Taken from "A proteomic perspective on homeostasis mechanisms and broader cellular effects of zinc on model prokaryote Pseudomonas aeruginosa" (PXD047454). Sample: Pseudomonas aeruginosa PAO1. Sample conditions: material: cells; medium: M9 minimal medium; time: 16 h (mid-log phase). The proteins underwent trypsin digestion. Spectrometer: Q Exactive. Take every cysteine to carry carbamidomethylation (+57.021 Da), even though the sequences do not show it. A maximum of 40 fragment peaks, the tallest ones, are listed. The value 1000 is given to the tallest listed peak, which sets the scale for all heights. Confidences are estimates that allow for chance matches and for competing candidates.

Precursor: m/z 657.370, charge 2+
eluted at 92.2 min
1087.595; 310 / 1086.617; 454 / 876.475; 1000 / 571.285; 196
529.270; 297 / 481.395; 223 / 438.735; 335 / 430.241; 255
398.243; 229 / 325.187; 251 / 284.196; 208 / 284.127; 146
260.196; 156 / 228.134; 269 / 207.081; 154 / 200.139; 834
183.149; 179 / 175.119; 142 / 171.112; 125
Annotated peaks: 175.119 (y1+), 529.270 (y5+), 876.475 (y8+), 438.735 (y8++), 1086.617 (y10+), 228.134 (b2+), 325.187 (b3+), 200.139 (a2+)
Potential peptides:
1. NLPIPLHPGAER | fairly high, 90%
Formula: C59H96N18O16; Theoretical neutral mass: 1312.7252 Da; Intensity explained: 62%; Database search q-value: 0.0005; Species: Pseudomonas aeruginosa